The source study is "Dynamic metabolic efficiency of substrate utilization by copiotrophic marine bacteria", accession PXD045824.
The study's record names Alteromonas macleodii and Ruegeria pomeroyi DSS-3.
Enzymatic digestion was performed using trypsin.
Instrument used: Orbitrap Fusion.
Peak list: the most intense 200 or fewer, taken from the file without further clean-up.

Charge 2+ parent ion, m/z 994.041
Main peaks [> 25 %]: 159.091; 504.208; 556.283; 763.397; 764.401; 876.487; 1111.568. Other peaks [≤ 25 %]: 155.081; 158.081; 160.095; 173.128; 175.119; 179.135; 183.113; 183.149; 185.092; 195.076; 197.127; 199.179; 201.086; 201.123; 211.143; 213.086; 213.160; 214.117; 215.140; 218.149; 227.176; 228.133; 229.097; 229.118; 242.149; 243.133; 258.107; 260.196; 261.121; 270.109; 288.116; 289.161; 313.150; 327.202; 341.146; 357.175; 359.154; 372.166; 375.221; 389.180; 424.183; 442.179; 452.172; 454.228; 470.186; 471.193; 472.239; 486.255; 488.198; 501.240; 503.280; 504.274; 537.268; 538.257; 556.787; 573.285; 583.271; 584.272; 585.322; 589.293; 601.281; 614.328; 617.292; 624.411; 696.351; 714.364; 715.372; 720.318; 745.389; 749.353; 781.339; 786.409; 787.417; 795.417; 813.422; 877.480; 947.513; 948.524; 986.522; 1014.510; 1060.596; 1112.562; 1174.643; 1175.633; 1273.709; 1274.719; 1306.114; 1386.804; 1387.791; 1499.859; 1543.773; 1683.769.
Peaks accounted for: 260.20 (y(2) +LK) | 375.22 (y(3) +D) | 503.28 (y(4) +Q) | 763.40 (y(6) +PY) | 876.49 (y(7) +L) | 947.51 (y(8) +A) | 1060.60 (y(9) +L) | 1174.64 (y(10) +N) | 1273.71 (y(11) +V) | 1386.80 (y(12) +L) | 1499.86 (y(13) +I) | 288.12 (b(3) +ETG) | 359.15 (b(4) +A) | 488.20 (b(5) +E) | 601.28 (b(6) +I) | 714.36 (b(7) +L) | 813.42 (b(8) +V) | 486.26 (y(4)-NH3) | 745.39 (y(6)-H2O) | 213.09 (b(2)-H2O) | 270.11 (b(3)-H2O) | 341.15 (b(4)-H2O) | 470.19 (b(5)-H2O) | 583.27 (b(6)-H2O) | 696.35 (b(7)-H2O) | 795.42 (b(8)-H2O) | 573.29 (a(6)) | 183.15 (internal-LP-CO) | 199.18 (internal-IL-CO) | 201.09 (internal-AE) | 201.12 (internal-DL-CO) | 211.14 (internal-LP) | 213.16 (internal-LV) | 214.12 (internal-VN) | 215.14 (internal-EI-CO) | 227.18 (internal-IL) | 228.13 (internal-NL) | 229.12 (internal-DL) | 243.13 (internal-EI) | 258.11 (internal-GAE) | 261.12 (internal-PY) | 327.20 (internal-LVN) | 357.18 (internal-QDL) | 389.18 (internal-PYQ) | 504.21 (internal-PYQD) | 617.29 (internal-PYQDL) | 471.19 (b(5)-H2O isotope) | 584.27 (b(6)-H2O isotope) | 764.40 (y(6) isotope) | 948.52 (y(8) isotope) | 1274.72 (y(11) isotope)
Ranking:
* ETGAEILVNLALPYQDLK, probability 99%
Molecular formula: C90H147N21O29
Intensity explained: 63%
Source protein: Saccharopine dehydrogenase (SPO0601, Q5LVU4)
Protein positions: 74-91